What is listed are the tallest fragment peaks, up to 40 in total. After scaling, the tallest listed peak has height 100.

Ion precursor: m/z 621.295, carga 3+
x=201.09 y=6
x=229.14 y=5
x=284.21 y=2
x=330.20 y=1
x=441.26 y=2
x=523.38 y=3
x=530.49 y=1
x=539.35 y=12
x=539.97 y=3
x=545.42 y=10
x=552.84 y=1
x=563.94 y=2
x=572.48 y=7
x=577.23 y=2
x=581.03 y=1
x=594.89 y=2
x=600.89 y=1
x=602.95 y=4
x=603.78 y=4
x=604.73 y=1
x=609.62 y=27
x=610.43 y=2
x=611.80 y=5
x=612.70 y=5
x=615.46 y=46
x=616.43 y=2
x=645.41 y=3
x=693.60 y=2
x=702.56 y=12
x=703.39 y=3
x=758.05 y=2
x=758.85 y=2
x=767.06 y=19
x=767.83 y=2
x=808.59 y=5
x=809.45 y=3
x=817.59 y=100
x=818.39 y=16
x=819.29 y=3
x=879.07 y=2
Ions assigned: 645.41 -> y12++, 702.56 -> y13++ +N, 767.06 -> y14++ +E, 817.59 -> y15++ +T, 545.42 -> y15+++, 229.14 -> b2 +DL, 539.35 -> y15-H2O+++, 201.09 -> a2, 615.46 -> p-H2O+++
Likeliest peptide: DLTENTESEEAGKPVDK
Reliability: good, 90%
Competing matches: n/a
Modifications: none
Elemental formula: C76H124N20O34
Theoretical neutral mass: 1860.8589 Da
Explained intensity: 65%
Bond coverage: 4 of 16
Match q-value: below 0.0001
Source protein: Dipeptidase (B2M23_18215, A0AAC9W4N5)
Taxon: Eubacterium limosum
Precursor neutral mass: 1860.863 Da
Stretches of unproven order: D1-L2, T6-K17

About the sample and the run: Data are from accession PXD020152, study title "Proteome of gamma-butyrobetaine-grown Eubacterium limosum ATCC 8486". Material from Eubacterium limosum was analysed. Experimental condition: strain: ATCC 8486; genome: CP019962.1; material: cells; treatment: gamma-butyrobetaine as growth substrate; dose: 50 mM; medium: defined anaerobic low salt medium. The sample was digested using trypsin. Tandem mass spectra were obtained on Orbitrap Fusion. Low-resolution MS/MS; allow 0.5 m/z on fragment masses.